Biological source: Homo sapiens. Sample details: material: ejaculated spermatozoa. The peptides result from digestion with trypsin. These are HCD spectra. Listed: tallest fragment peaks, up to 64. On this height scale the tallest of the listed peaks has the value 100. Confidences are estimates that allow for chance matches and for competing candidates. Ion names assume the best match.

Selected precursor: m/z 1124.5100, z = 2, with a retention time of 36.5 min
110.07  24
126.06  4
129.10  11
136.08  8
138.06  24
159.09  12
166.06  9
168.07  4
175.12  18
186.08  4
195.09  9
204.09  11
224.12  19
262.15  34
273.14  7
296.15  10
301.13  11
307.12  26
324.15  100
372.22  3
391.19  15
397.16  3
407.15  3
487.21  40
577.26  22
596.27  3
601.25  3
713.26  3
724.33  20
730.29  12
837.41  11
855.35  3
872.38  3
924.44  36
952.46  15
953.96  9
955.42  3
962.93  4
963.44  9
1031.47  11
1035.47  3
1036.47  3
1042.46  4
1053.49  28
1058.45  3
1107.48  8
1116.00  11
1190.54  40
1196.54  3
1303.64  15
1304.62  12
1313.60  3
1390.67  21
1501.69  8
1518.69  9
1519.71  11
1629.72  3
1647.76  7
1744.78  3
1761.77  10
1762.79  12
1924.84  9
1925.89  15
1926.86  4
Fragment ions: 175.12 is y1 +R; 262.15 is y2 +S; 391.19 is y3 +E; 577.26 is y5 +GE; 724.33 is y6 +F; 837.41 is y7 +L; 924.44 is y8 +S; 1053.49 is y9 +E; 1190.54 is y10 +H; 1303.64 is y11 +L; 1390.67 is y12 +S; 1518.69 is y13 +Q; 1647.76 is y14 +E; 1924.84 is y16 +YN; 962.93 is y16 2+; 1031.47 is y17 2+ +H; 324.15 is b2 +WH; 487.21 is b3 +Y; 601.25 is b4 +N; 730.29 is b5 +E; 1058.45 is b8 +QSL; 1035.47 is y9-H2O; 1036.47 is y9-NH3; 1501.69 is y13-NH3; 1629.72 is y14-H2O; 1744.78 is y15-NH3; 713.26 is b5-NH3; 296.15 is a2; 1116.00 is prec-NH3 2+; 273.14 is internal HY-CO; 301.13 is internal HY; 407.15 is internal YNE; 110.07 is immonium H; 136.08 is immonium Y; 159.09 is immonium W; 963.44 is y16 2+ 13C; 1519.71 is y13 13C
Call: WHYNEQSLHESLFGEESR (0.99)
Mods: none
Molecular formula: C99H138N28O33
Calculated monoisotopic mass: 2246.9981 Da
Intensity explained: 72%
Bonds covered: 16 of 17
Protein match: Armadillo repeat-containing protein 12 (ARMC12, Q5T9G4)
Neutral mass: 2247.005 Da
Stretches of unproven order: G14-E15